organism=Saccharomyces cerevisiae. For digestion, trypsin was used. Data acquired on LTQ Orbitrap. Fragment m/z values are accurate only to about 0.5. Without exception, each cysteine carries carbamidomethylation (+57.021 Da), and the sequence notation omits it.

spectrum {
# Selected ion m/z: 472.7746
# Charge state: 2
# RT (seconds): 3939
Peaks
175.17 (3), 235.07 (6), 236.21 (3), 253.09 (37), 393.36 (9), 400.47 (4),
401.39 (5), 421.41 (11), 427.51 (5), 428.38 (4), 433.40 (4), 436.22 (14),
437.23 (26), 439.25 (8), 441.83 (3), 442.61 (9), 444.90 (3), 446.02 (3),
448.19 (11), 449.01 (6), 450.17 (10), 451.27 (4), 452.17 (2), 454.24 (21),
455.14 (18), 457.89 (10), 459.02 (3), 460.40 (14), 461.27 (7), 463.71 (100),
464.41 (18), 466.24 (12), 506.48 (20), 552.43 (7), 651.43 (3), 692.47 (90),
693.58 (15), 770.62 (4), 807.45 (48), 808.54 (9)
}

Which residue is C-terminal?
R, that is, arginine.

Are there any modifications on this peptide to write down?
Yes, the peptide has a heavy SILAC label on R7.

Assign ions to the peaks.
* 463.71 = precursor-H2O++
* 692.47 = y5
* 807.45 = y6
* 253.09 = b2
* 506.48 = y4
* 693.58 = y5 iso1
* 421.41 = b3-H2O
* 393.36 = y3
* 808.54 = y6 iso1
* 439.25 = b3
* 552.43 = b4
* 235.07 = b2-H2O
* 651.43 = b5

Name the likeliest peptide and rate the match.
HDWIVLR(+6)
Posterior probability: 99%
Other candidates: -

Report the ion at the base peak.
At m/z 463.71 the ion is precursor-H2O++, which denotes the whole peptide after loss of water.

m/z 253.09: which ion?
The peak at m/z 253.09 is the ion b2, which here means the first 2 residues (HD), charge 1+.

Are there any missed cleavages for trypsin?
There are none.